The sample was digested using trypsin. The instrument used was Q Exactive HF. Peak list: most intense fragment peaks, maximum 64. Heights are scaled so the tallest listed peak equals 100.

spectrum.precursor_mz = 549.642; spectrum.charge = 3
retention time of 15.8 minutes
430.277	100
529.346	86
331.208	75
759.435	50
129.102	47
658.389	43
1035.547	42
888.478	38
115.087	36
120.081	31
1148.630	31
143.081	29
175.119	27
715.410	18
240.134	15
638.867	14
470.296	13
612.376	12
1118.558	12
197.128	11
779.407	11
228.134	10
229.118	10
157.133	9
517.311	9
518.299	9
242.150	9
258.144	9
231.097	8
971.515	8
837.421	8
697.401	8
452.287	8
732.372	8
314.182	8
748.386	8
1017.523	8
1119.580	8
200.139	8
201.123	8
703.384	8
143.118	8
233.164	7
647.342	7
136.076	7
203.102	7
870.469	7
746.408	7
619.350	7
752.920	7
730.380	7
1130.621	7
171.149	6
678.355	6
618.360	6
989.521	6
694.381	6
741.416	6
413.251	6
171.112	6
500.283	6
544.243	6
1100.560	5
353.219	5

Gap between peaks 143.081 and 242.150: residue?
Delta = 99.069; match: valine (V) (residue mass 99.068).

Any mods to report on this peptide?
No, there is none to report.

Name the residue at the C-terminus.
Arginine, i.e. R.

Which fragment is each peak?
  115.087 a2
  120.081 imm(F)
  143.081 b2
  143.118 internal AV-CO
  171.112 internal AV
  175.119 y1
  201.123 internal VE-CO
  203.102 internal ET-CO
  229.118 internal VE
  231.097 internal ET
  240.134 internal EK-H2O
  242.150 b3
  258.144 internal EK
  314.182 y3-NH3
  331.208 y3
  413.251 y4-NH3
  430.277 y4
  470.296 internal VEKL
  518.299 internal EKLF
  529.346 y5
  612.376 b6
  638.867 y11^2
  658.389 y6
  678.355 b13-H2O^2
  694.381 y12-H2O^2
  703.384 y12^2
  752.920 y13^2
  759.435 b7
  870.469 b8-H2O
  888.478 b8
  971.515 b9-H2O
  989.521 b9
  1035.547 y9
  1100.560 b10-H2O
  1130.621 y10-H2O
  1148.630 y10

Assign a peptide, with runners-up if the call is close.
- AAVEKLFETEVVGVR, probability 0.99

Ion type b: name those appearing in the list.
b2, b3, b6, b7, b8 and b9.